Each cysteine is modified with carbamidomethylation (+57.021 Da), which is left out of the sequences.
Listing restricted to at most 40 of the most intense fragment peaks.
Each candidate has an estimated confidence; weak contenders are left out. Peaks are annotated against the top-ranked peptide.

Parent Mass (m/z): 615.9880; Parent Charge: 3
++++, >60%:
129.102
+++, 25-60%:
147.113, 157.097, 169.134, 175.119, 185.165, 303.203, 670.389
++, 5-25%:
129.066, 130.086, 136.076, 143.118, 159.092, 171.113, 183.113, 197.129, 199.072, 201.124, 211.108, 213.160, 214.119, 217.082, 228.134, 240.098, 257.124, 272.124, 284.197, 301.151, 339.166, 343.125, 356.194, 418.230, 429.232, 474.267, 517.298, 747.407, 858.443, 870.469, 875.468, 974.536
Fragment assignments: y1 (147.11); y3 (303.20); y4 (418.23); y5 (517.30); y7 (747.41); y8 (875.47); y9 (974.54); b1 (157.10); b2 (214.12); b3 (301.15); y1-NH3 (130.09); y8-NH3 (858.44); y8-H2O++ (429.23); a1 (129.10); internal SE-H2O (199.07); internal SE (217.08); internal VQ (228.13); internal QQ (257.12); internal VDG (272.12); internal VQQ (356.19)
Sequence: [Carbamyl]-LGSSEVQQVQMVVDGVK - 0.85 or something unlisted - 0.15
Modifications: carbamylation on the N-terminus
Calculated mass: 1844.9302 Da
Share of listed intensity explained: 56%
Bonds covered: 10 of 16
Order not fixed by the main ion series: S4-Q8, M11-V12, G15-V16

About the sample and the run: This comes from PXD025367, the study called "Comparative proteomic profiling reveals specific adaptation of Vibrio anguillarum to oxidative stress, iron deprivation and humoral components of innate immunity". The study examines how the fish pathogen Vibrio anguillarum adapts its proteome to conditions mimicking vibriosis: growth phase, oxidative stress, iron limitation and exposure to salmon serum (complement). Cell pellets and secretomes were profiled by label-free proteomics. Digestion protease: trypsin. The instrument was Q Exactive, and the fragmentation method was HCD.